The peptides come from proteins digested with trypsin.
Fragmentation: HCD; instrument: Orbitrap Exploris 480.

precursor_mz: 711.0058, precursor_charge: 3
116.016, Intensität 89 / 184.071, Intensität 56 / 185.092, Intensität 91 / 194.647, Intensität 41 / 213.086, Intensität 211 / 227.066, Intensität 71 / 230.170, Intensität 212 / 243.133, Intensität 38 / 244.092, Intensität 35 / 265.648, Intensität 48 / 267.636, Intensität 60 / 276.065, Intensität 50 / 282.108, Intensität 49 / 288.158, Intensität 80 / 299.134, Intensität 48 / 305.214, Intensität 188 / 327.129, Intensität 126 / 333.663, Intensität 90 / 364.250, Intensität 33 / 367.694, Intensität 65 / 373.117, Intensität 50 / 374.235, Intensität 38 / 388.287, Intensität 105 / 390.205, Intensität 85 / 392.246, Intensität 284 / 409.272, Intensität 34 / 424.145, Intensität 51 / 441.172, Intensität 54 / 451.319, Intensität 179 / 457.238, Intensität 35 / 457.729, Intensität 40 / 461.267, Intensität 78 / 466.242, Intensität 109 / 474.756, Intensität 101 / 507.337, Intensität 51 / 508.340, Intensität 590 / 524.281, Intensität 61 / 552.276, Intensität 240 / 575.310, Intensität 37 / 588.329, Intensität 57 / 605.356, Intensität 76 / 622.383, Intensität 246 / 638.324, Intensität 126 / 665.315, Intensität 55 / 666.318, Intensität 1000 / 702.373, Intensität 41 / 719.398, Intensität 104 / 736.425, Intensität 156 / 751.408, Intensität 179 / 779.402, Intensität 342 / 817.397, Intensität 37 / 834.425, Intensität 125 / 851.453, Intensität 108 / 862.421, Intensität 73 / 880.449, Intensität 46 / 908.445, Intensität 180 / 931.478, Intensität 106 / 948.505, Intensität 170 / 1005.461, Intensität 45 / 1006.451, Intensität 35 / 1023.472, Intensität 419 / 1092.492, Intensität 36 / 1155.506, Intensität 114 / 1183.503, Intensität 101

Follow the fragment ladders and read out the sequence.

Precursor record: m/z 711.0058 | charge 3+ | neutral mass 2129.996 Da.

Take water plus a proton (19.018) as the start and read the y series from the C-terminus:
y1 451.319: +432.301 = K(+304.21)
y2 508.340: +57.021 = G
y3 622.383: +114.043 = N
y4 736.425: +114.042 = N
y5 851.453: +115.028 = D
y6 948.505: +97.052 = P
MH+ exceeds the last y ion by 1182.50, corresponding to an unread stretch

For the b series, read from the N-terminus and start from a proton (1.007):
b1 392.246: +391.239 = S with the terminal +304.21
b2 552.276: +160.030 = C(+57.02)
b3 666.318: +114.042 = N
b4 779.402: +113.084 = L/I
b5 908.445: +129.043 = E
b6 1023.472: +115.027 = D
b7 1183.503: +160.031 = C(+57.02)

The peptide that matches is [TMTpro]-SC[Carbamidomethyl]NLEDC[Carbamidomethyl]PDNNGK[TMTpro], with a calculated mass of 2129.997 Da. Caveat: nothing in these steps tells L from I.

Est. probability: 0.99
Explained peaks:
  185.092 int(PD-CO)
  213.086 int(PD)
  243.133 int(LE)
  276.065 int(DC[Carbamidomethyl])
  305.214 cleaved tag
  327.129 int(PDN)
  364.250 a1
  373.117 int(DC[Carbamidomethyl]P)
  392.246 b1
  441.172 int(PDNN)
  451.319 y1
  466.242 y6-NH3++
  474.756 y6++
  508.340 y2
  524.281 a2
  552.276 b2
  605.356 y3-NH3
  622.383 y3
  638.324 a3
  666.318 b3
  719.398 y4-NH3
  736.425 y4
  751.408 a4
  779.402 b4
  834.425 y5-NH3
  851.453 y5
  880.449 a5
  908.445 b5
  931.478 y6-NH3
  948.505 y6
  1005.461 b6-H2O
  1006.451 b6-NH3
  1023.472 b6
  1155.506 a7
  1183.503 b7